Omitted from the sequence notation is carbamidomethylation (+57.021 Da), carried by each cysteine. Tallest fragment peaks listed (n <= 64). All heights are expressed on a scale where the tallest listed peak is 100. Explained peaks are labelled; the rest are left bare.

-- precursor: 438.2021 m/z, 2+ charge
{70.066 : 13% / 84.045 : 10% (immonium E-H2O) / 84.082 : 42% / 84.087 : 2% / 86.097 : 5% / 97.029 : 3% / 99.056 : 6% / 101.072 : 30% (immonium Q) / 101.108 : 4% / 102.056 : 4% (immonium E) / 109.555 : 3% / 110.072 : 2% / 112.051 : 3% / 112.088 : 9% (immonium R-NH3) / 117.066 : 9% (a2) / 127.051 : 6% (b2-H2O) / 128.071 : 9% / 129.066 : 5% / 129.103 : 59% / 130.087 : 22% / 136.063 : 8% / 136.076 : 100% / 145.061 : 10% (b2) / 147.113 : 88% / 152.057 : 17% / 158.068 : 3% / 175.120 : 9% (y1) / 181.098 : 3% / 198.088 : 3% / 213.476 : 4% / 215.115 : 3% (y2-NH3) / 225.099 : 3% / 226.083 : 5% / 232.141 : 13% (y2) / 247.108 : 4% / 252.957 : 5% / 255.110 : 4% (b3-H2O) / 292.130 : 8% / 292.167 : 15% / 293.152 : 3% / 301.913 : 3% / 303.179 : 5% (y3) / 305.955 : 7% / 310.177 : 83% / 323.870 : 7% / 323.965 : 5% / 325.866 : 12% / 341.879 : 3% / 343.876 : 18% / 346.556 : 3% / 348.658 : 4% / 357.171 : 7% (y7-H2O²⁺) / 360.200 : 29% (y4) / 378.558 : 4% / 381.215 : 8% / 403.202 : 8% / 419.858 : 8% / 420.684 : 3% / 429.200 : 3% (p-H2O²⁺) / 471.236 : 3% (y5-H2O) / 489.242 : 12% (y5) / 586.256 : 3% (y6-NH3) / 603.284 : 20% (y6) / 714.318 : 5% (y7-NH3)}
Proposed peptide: GSQNEGAGR [99%]
Modified residues: none; Backbone bonds with an ion: 7 of 8; From protein: Apolipoprotein B receptor (APOBR, Q0VD83); Location: 72-80; Residues the ladder does not order: G1-S2

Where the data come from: organism=Homo sapiens. Experimental condition: time: 3 h; method: label-free. Protease: trypsin. Fragment ions were generated by HCD.